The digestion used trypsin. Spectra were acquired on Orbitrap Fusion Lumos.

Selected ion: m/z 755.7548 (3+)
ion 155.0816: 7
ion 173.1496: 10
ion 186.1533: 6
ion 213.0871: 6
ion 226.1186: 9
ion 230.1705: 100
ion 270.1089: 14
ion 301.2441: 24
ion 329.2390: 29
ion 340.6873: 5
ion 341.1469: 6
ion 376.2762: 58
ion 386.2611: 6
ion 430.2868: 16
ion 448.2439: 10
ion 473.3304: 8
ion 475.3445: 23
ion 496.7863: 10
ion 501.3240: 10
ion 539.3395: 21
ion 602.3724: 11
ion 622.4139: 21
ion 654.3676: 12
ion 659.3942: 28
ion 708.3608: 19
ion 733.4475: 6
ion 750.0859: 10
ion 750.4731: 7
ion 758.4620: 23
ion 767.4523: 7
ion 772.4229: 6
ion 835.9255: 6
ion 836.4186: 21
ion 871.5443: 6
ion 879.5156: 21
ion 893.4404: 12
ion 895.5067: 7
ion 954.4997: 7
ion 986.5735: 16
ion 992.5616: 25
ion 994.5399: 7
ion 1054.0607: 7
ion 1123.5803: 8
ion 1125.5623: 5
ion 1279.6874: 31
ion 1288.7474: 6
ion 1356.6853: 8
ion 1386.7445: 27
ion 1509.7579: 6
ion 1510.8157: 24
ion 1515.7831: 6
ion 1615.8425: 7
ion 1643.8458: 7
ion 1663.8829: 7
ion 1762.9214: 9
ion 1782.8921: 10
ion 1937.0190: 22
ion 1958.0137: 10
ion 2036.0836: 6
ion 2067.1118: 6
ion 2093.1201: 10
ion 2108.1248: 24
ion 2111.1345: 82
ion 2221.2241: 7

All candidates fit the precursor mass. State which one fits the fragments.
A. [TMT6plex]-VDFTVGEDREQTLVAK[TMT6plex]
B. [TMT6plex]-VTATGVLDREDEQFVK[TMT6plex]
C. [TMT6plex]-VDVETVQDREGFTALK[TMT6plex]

It is B, [TMT6plex]-VTATGVLDREDEQFVK[TMT6plex]. Looking at matched b and y ions, we get 4 for A, 21 for B and 3 for C.

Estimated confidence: 0.99
Ion assignments: 230.1705 -> tag ion | 301.2441 -> a1 | 329.2390 -> b1 | 376.2762 -> y1 | 430.2868 -> b2 | 473.3304 -> a3 | 475.3445 -> y2 | 501.3240 -> b3 | 602.3724 -> b4 | 622.4139 -> y3 | 659.3942 -> b5 | 733.4475 -> y4-NH3 | 750.0859 -> precursor-NH3+++ | 750.4731 -> y4 | 758.4620 -> b6 | 871.5443 -> b7 | 879.5156 -> y5 | 986.5735 -> b8 | 994.5399 -> y6 | 1123.5803 -> y7 | 1279.6874 -> y8 | 1386.7445 -> b11 | 1515.7831 -> b12 | 1615.8425 -> a13 | 1643.8458 -> b13 | 1663.8829 -> y12 | 1937.0190 -> y15